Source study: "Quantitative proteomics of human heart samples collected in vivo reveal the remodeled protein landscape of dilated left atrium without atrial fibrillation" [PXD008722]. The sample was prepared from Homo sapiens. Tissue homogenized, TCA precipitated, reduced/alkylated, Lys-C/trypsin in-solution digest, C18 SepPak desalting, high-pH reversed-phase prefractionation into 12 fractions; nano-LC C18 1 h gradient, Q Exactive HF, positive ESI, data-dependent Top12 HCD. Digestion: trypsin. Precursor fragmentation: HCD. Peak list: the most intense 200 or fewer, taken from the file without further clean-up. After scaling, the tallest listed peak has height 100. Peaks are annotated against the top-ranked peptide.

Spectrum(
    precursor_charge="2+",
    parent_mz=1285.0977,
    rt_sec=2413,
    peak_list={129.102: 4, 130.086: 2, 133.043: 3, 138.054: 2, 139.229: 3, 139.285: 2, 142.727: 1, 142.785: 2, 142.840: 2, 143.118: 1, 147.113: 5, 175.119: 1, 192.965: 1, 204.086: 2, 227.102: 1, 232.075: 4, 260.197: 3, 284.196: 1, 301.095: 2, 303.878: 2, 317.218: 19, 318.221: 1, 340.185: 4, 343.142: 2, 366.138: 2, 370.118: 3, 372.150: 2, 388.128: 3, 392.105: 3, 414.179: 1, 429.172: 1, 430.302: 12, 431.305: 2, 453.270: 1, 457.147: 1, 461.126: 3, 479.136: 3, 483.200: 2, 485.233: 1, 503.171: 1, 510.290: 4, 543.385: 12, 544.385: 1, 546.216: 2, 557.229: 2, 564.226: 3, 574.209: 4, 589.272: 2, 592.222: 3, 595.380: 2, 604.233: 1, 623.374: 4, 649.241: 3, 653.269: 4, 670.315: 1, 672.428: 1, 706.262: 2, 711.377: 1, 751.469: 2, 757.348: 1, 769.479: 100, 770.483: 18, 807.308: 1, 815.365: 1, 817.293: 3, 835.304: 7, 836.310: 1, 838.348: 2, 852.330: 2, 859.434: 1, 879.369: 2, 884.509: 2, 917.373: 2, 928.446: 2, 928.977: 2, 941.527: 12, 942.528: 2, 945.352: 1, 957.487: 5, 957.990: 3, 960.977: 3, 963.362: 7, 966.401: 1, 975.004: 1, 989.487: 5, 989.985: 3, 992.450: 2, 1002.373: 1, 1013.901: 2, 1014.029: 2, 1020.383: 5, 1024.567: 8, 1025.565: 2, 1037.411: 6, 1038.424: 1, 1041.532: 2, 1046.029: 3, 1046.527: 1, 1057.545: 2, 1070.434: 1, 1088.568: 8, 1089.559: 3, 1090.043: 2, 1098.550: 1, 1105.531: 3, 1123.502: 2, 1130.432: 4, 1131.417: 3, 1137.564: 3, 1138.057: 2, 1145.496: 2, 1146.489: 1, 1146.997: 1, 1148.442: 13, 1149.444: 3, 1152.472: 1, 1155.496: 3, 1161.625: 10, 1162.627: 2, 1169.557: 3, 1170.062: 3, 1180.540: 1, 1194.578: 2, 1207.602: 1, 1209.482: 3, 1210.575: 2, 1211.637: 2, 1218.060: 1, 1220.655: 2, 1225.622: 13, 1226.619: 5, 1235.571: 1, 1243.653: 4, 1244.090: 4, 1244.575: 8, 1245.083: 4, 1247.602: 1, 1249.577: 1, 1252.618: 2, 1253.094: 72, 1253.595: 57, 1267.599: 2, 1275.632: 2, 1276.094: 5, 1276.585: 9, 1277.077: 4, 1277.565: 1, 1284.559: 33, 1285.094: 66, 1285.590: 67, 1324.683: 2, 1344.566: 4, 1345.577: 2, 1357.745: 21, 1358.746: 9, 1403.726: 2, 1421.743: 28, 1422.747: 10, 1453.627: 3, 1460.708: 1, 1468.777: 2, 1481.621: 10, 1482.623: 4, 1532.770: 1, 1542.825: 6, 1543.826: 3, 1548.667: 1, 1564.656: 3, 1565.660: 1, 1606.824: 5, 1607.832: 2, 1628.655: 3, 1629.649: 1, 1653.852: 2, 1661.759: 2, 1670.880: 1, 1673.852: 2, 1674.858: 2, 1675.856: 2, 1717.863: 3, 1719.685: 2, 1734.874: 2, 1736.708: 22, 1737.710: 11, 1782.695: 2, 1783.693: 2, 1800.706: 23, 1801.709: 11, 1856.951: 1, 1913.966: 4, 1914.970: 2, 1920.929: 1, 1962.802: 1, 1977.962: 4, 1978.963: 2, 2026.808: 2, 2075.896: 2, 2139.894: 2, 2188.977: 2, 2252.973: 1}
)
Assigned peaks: y1-H2O (129.102); y1-NH3 (130.086); imm C(cam) (133.043); y1 (147.113); int(PE) (227.102); b2 (232.075); y2 (260.197); int(LLG) (284.196); y3 (317.218); y3 isotope (318.221); int(PEL) (340.185); int(GGEQ) (372.150); b3 (392.105); y4 (430.302); y4 isotope (431.305); int(PELL) (453.270); int(HM(ox)GD) (457.147); b4-H2O (461.126); b4 (479.136); int(PELLG) (510.290); y5 (543.385); y5 isotope (544.385); a5 (564.226); b5-H2O (574.209); b5 (592.222); int(PELLGI) (623.374); b6 (649.241); int(PVHM(ox)GD) (653.269); y6 (672.428); b7 (706.262); y13++ (711.377); y7-H2O (751.469); y7 (769.479); y7 isotope (770.483); a8 (807.308); b8-H2O (817.293); b8 (835.304); b8 isotope (836.310); y16-NH3++ (859.434); y8 (884.509); y18-CH4SO++ (928.977); y9 (941.527); y9 isotope (942.528); b9-H2O (945.352); y19-CH4SO++ (957.487); y19-CH4SO++ isotope (957.990); y18++ (960.977); b9 (963.362); y19++ (989.487); y19++ isotope (989.985); b10-H2O (1002.373); b19++ (1013.901); y20-CH4SO++ (1014.029); b10 (1020.383); y10-CH4SO (1024.567); y10-CH4SO isotope (1025.565); y20++ (1046.029); y20++ isotope (1046.527); y10 (1088.568); b11-H2O (1130.432); b11-NH3 (1131.417); y22-CH4SO++ (1137.564); y22-CH4SO++ isotope (1138.057); b11 (1148.442); b11 isotope (1149.444); b22++ (1155.496); y11-CH4SO (1161.625); y11-CH4SO isotope (1162.627); y22++ (1169.557); y22++ isotope (1170.062); y11-H2O (1207.602); y11 (1225.622); y11 isotope (1226.619); y23++ (1249.577); precursor-CH4SO++ (1253.094); precursor-CH4SO++ isotope (1253.595); precursor-H2O++ (1276.094); precursor-NH3++ (1276.585); precursor-NH3++ isotope (1277.077); precursor++ (1285.094); precursor++ isotope (1285.590); y12 (1324.683); b13 (1344.566); b13 isotope (1345.577); y13-CH4SO (1357.745); y13-CH4SO isotope (1358.746); y13-H2O (1403.726); y13 (1421.743); y13 isotope (1422.747); a14 (1453.627); b14 (1481.621); b14 isotope (1482.623); y14-NH3 (1532.770); y15-CH4SO (1542.825); y15-CH4SO isotope (1543.826); b15-CH4SO (1564.656); b15-CH4SO isotope (1565.660); y15 (1606.824); y15 isotope (1607.832); b15 (1628.655); b15 isotope (1629.649); y16-CH4SO (1670.880); y16-NH3 (1717.863); y16 (1734.874); b17-CH4SO (1736.708); b17-CH4SO isotope (1737.710); b17-H2O (1782.695); b17-NH3 (1783.693); b17 (1800.706); b17 isotope (1801.709); y18-CH4SO (1856.951); y19-CH4SO (1913.966); y19-CH4SO isotope (1914.970); y18 (1920.929); b19-CH4SO (1962.802); y19 (1977.962); y19 isotope (1978.963); b19 (2026.808); b20-CH4SO (2075.896); b20 (2139.894); b21-CH4SO (2188.977); b21 (2252.973)
Candidates, best first: {"AC(cam)C(cam)SLGGEQGQPVHM(ox)GDPELLGIK": 0.99}
PTMs: carbamidomethylation on C2, carbamidomethylation on C3 and oxidation on M15
Calculated monoisotopic mass: 2568.1771 Da
Observed mass: 2568.181 Da
Residues whose order the peaks leave open: none